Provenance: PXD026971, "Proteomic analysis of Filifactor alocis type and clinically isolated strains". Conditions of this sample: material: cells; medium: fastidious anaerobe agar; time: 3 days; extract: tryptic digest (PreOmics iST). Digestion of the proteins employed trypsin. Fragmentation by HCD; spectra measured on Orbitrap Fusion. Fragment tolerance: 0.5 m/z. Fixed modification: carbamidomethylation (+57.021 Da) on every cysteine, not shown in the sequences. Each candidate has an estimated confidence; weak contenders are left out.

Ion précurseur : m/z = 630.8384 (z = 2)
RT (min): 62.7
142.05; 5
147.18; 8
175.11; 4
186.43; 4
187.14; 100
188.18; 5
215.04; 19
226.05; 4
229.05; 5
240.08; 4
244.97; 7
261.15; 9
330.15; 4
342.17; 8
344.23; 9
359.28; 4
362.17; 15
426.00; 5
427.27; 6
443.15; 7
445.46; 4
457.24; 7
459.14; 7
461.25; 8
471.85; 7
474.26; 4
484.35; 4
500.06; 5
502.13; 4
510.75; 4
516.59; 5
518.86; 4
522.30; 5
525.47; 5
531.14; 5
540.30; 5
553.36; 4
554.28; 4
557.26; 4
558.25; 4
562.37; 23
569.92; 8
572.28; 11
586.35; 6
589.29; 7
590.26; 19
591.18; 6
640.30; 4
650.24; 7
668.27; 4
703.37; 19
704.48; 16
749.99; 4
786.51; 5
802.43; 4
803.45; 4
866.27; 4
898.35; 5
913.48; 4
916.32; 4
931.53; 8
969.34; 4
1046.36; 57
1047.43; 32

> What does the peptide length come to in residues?
Its length is 11 residues.

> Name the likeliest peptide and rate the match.
TIDEVLEVTNK
Probability: 99%
Other possibilities: none found

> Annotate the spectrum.
  187.14 a2
  1046.36 y9
  1047.43 y9 M+1
  215.04 b2
  703.37 y6
  590.26 y5
  362.17 y3
  572.28 y5-H2O
  344.23 y3-H2O
  261.15 y2
  147.18 y1
  931.53 y8
  461.25 y4
  443.15 y4-H2O
  459.14 b4
  591.18 y5 M+1
  540.30 b5-H2O
  330.15 b3
  913.48 y8-H2O
  802.43 y7